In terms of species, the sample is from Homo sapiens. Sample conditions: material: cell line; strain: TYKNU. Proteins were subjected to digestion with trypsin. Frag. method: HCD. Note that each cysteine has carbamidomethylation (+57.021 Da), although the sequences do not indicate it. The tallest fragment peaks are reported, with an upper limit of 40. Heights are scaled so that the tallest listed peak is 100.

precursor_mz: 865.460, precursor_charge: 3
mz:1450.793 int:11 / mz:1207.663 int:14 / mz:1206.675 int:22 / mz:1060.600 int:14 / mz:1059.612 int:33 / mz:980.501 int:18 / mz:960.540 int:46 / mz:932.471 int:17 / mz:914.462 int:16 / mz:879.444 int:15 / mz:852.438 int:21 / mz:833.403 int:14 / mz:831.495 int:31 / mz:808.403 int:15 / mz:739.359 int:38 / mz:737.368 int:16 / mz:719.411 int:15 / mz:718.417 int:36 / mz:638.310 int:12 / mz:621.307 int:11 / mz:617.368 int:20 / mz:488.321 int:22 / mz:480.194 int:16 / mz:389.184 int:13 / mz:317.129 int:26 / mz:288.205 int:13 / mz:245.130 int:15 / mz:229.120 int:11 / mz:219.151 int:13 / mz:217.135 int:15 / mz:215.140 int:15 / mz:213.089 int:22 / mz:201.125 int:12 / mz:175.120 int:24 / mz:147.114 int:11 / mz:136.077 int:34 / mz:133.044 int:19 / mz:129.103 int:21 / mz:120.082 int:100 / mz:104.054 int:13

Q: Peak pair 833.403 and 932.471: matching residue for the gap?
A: Gap: 99.068 | Match: valine (V) | Residue mass: 99.068

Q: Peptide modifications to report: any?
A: Negative.

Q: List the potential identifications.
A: LTVEGADFVPDPFFVELTESLLR, probability 99%

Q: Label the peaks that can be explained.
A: y1 = 175.120; y2 = 288.205; y4 = 488.321; y5 = 617.368; y6 = 718.417; y7 = 831.495; y8 = 960.540; y9 = 1059.612; y10 = 1206.675; y12 = 1450.793; b2 = 215.140; b8 = 833.403; b9 = 932.471; b9-H2O = 914.462; internal TV = 201.125; internal PD = 213.089; internal PF-CO = 217.135; internal VE = 229.120; internal PF = 245.130; immonium F = 120.082